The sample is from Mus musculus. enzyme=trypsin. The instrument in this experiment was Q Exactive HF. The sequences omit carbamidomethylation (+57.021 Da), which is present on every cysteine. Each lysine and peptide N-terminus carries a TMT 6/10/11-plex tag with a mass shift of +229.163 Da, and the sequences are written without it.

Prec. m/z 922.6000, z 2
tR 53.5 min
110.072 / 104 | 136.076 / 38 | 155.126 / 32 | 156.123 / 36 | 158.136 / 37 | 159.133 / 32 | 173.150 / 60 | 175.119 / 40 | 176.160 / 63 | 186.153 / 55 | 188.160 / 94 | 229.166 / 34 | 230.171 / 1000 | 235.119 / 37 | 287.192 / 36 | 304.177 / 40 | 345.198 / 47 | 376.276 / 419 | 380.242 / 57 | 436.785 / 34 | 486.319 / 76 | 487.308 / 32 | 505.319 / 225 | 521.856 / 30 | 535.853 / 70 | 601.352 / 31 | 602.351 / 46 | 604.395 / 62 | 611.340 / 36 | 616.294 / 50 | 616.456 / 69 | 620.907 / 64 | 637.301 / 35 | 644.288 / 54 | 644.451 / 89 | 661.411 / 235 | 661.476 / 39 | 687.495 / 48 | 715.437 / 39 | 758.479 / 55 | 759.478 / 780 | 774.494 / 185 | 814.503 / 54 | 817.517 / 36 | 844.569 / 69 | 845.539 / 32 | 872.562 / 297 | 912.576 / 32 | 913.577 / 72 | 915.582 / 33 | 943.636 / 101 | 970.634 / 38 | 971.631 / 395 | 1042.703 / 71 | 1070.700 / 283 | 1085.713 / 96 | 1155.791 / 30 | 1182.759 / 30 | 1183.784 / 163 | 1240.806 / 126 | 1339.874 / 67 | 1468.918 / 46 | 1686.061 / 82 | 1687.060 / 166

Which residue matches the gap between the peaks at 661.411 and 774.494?
For a gap of 113.083, the match is leucine or isoleucine (L/I), with residue mass 113.084.

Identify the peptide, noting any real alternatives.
{"GKDIVVLGVEK": "99%"}

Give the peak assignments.
cleaved tag at 230.171, b(1) at 287.192, y(1) at 376.276, b(5)(2+) at 486.319, y(2)-H2O at 487.308, y(2) at 505.319, b(6)(2+) at 535.853, a(2) at 616.456, b(8)(2+) at 620.907, b(2) at 644.451, y(4) at 661.411, b(3) at 759.478, y(5) at 774.494, a(4) at 844.569, b(4) at 872.562, a(5) at 943.636, b(5) at 971.631, a(6) at 1042.703, b(6) at 1070.700, y(8) at 1085.713, a(7) at 1155.791, b(7) at 1183.784, b(8) at 1240.806, b(9) at 1339.874, b(10) at 1468.918